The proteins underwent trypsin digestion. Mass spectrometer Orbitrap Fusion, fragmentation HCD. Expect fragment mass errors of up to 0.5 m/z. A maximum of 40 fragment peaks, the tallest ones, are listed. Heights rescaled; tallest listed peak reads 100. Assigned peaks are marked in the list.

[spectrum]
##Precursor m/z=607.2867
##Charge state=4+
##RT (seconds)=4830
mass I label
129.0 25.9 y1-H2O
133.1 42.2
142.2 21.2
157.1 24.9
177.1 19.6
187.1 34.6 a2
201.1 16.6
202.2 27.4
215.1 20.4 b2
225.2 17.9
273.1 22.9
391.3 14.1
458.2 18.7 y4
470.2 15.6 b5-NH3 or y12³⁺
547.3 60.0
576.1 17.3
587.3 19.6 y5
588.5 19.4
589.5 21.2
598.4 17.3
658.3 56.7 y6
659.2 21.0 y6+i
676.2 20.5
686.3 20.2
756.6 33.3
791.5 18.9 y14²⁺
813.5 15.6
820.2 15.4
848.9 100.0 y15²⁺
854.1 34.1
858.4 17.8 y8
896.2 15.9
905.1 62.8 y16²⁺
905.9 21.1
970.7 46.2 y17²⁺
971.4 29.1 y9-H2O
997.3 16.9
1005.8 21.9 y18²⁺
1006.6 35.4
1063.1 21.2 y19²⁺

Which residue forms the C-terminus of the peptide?
Residue: lysine (K).

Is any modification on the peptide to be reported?
No modification to report.

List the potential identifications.
ITSNAMINACRDFMSLAESHSK
Est. probability: 99%

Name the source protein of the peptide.
Oxysterol-binding protein (XELAEV_18037226mg, A0A974CBX0), residues 289 to 310 (shared; other genes: 2).

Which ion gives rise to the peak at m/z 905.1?
The peak at m/z 905.1 is y16²⁺: the last 16 residues (INACRDFMSLAESHSK), charge 2+.

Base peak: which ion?
That's y15²⁺ at m/z 848.9, in other words the last 15 residues (NACRDFMSLAESHSK), charge 2+.